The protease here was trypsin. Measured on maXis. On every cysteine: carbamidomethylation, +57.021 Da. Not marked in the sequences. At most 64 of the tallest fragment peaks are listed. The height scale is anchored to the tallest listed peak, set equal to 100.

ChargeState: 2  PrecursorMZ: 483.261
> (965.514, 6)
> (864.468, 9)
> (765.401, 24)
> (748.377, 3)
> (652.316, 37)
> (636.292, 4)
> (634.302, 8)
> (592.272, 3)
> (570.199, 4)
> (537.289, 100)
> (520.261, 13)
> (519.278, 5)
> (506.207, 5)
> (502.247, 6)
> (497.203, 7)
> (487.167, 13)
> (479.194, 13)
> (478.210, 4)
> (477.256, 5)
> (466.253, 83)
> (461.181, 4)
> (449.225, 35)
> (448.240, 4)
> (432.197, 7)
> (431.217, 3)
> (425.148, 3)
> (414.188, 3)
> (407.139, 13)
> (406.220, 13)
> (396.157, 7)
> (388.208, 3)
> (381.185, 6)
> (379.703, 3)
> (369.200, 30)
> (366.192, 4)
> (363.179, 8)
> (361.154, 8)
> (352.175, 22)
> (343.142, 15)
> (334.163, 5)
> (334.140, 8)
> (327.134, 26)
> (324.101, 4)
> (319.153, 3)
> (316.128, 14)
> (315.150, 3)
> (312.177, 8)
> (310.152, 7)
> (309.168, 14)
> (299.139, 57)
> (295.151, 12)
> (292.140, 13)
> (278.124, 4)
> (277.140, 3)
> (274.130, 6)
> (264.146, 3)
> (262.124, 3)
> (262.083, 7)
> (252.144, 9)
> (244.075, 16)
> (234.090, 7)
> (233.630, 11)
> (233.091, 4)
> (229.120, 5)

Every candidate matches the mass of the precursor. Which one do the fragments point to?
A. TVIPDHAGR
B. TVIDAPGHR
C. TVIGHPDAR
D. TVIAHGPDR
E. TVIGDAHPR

Option: B; peptide: TVIDAPGHR. Matched b and y fragment ions: 3 for A, 8 for B, 3 for C, 3 for D and 3 for E.

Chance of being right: 99%
Peak annotations: internal-ID = 229.120, y4++ = 233.630, internal-PGH = 292.140, y2-NH3 = 295.151, y2 = 312.177, y3-NH3 = 352.175, internal-APGH = 363.179, y3 = 369.200, y4-H2O = 448.240, y4-NH3 = 449.225, y4 = 466.253, y5-NH3 = 520.261, y5 = 537.289, y6-H2O = 634.302, y6 = 652.316, y7-NH3 = 748.377, y7 = 765.401, y8 = 864.468, parent = 965.514